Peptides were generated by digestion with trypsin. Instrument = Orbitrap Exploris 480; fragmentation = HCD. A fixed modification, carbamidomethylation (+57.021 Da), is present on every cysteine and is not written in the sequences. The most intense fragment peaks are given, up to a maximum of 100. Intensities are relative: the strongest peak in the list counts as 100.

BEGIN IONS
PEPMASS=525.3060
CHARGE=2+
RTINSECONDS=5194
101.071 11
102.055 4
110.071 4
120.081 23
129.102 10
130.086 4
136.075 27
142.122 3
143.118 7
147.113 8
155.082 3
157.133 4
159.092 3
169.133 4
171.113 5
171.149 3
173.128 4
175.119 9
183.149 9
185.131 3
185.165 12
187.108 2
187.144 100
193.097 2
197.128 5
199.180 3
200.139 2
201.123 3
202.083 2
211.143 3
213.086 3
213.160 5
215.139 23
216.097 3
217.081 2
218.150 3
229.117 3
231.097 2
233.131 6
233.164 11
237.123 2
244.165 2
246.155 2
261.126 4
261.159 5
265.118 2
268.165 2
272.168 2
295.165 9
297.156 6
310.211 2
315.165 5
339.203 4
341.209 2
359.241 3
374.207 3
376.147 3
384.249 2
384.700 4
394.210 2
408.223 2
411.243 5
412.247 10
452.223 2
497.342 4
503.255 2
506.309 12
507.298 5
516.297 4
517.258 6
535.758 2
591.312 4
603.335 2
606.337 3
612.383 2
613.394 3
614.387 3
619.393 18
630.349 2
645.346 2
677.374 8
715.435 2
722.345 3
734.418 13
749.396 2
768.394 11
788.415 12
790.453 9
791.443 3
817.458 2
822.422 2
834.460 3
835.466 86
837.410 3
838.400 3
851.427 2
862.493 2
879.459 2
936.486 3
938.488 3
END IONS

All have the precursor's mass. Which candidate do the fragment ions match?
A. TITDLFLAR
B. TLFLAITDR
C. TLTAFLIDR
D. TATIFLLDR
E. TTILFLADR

Best fit: A
Ion types: b and y; matched: 8 for A, 3 for B, 4 for C, 1 for D and 2 for E.

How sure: 90%
Explained peaks: imm. F at 120.08; y1 at 175.12; a2 at 187.14; b2-H2O at 197.13; DL-CO internal at 201.12; b2 at 215.14; TD internal at 217.08; DL internal at 229.12; LF-CO internal at 233.16; y2 at 246.16; LF internal at 261.16; y3 at 359.24; y4 at 506.31; prec-H2O²⁺ at 516.30; y5 at 619.39; y6 at 734.42; y7-H2O at 817.46; y7 at 835.47